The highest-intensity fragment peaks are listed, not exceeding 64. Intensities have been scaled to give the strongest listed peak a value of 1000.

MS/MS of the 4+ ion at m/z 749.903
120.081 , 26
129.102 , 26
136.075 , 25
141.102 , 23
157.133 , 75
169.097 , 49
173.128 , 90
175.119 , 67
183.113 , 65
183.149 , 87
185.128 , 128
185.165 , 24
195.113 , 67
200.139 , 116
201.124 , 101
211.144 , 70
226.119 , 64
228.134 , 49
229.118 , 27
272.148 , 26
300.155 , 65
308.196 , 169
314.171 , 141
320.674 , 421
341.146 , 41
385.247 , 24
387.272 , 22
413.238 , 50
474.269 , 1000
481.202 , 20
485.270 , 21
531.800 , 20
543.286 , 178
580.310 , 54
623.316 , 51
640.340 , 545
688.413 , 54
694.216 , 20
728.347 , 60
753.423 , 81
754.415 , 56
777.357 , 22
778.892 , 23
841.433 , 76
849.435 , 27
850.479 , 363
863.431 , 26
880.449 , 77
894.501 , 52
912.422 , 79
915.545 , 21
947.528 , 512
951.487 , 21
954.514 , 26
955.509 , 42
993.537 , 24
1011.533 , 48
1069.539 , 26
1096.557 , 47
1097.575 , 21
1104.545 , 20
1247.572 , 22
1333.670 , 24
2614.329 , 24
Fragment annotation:
175.119 → y1
543.286 → y5
272.148 → y5²⁺
640.340 → y6
320.674 → y6²⁺
753.423 → y7
850.479 → y8
947.528 → y9
474.269 → y9²⁺
185.128 → b2
314.171 → b3
413.238 → b4
728.347 → b7
841.433 → b8
954.514 → b9
1069.539 → b10
849.435 → b16²⁺
623.316 → y6-NH3
157.133 → a2
385.247 → a4
141.102 → PA-CO internal
169.097 → PA internal
183.149 → LP-CO internal
195.113 → PP internal
201.124 → EV-CO internal
211.144 → LP internal
226.119 → GPA internal
229.118 → EV internal
300.155 → AEV internal
308.196 → LPP internal
341.146 → DGPA internal
485.270 → DKLQ internal
754.415 → y7+i
Possible peptides:
#1 LAEVADELIDKLQSDGPAALPPLPPSSPR, 0.99
Chemical formula: C133H218N34O44
Calculated mass: 2995.5866 Da
Bonds covered: 14 of 28
Protein match: Putative mutator protein MutT4 (mutT4, P9WIX7)
Position in protein: 193-221
Organism: Mycobacterium tuberculosis

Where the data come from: Species: Mycobacterium tuberculosis TBR27. Sample details: material: inner membrane domain fraction; medium: Middlebrook 7H9 with OADC. Digested with trypsin. Tandem mass spectra were obtained on Q Exactive.